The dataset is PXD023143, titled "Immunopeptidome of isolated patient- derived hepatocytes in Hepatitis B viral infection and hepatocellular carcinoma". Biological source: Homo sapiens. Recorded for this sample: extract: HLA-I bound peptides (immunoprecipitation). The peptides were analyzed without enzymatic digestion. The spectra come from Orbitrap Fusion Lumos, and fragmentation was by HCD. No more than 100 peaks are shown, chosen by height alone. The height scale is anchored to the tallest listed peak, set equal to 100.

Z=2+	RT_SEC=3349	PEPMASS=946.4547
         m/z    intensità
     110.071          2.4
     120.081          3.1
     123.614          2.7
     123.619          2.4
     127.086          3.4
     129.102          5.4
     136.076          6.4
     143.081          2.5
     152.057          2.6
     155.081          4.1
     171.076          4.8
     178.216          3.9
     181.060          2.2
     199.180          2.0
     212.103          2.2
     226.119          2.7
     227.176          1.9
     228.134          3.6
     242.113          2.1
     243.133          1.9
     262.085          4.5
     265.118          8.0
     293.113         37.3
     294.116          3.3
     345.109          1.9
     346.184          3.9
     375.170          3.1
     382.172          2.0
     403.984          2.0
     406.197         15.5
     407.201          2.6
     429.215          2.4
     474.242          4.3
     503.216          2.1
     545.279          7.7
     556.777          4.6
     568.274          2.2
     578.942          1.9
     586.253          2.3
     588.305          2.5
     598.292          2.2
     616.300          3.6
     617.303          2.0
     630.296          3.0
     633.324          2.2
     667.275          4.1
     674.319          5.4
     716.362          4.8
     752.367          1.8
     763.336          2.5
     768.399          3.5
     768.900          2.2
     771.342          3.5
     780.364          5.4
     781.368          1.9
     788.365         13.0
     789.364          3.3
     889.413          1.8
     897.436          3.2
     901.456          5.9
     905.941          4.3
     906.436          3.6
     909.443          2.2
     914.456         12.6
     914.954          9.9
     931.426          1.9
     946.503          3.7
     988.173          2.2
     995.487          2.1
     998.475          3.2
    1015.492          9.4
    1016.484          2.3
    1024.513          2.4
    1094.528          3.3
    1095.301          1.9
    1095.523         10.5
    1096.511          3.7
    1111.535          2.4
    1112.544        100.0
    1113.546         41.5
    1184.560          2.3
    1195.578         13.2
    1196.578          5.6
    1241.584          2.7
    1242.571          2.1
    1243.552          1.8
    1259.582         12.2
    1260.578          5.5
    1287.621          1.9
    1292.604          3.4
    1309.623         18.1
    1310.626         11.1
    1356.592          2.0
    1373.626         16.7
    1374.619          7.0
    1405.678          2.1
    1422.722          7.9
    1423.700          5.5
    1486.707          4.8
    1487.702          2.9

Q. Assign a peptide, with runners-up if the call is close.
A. YEILNM(+15.99)PNLNEEQRN-(-0.98) [0.99]

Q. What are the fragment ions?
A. 545.279 is y(4)+; 674.319 is y(5)+ +E; 788.365 is y(6)+ +N; 901.456 is y(7)+ +L; 1015.492 is y(8)+ +N; 1112.544 is y(9)+ +P; 556.777 is y(9)++; 1259.582 is y(10)+ +M(+15.99); 630.296 is y(10)++; 1373.626 is y(11)+ +N; 1486.707 is y(12)+ +L; 293.113 is b(2)+ +YE; 406.197 is b(3)+ +I; 633.324 is b(5)+ +LN; 780.364 is b(6)+ +M(+15.99); 771.342 is y(6)-NH3+; 1094.528 is y(9)-H2O+; 1095.523 is y(9)-NH3+; 1195.578 is y(10)-CH4SO+; 598.292 is y(10)-CH4SO++; 1309.623 is y(11)-CH4SO+; 1356.592 is y(11)-NH3+; 616.300 is b(5)-NH3+; 716.362 is b(6)-CH4SO+; 763.336 is b(6)-NH3+; 265.118 is a(2)+; 752.367 is a(6)+; 914.456 is precursor-CH4SO++; 199.180 is int(IL-CO); 212.103 is int(PN); 227.176 is int(IL); 228.134 is int(LN); 243.133 is int(EI); 262.085 is int(NM(+15.99)); 375.170 is int(LNM(+15.99)); 568.274 is int(PNLNE); 136.076 is imm(Y); 294.116 is b(2)+ isotope; 407.201 is b(3)+ isotope; 617.303 is b(5)-NH3+ isotope; 781.368 is b(6)+ isotope; 789.364 is y(6)+ isotope; 914.954 is precursor-CH4SO++ isotope; 1113.546 is y(9)+ isotope; 1196.578 is y(10)-CH4SO+ isotope; 1260.578 is y(10)+ isotope; 1310.626 is y(11)-CH4SO+ isotope; 1374.619 is y(11)+ isotope; 1487.702 is y(12)+ isotope

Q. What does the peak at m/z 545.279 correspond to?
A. The annotation at m/z 545.279 is y(4)+, which stands for the last 4 residues (EQRN), charge 1+.

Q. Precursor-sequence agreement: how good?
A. The theoretical value, m/z 946.4520, yields a relative error of +2.9 ppm.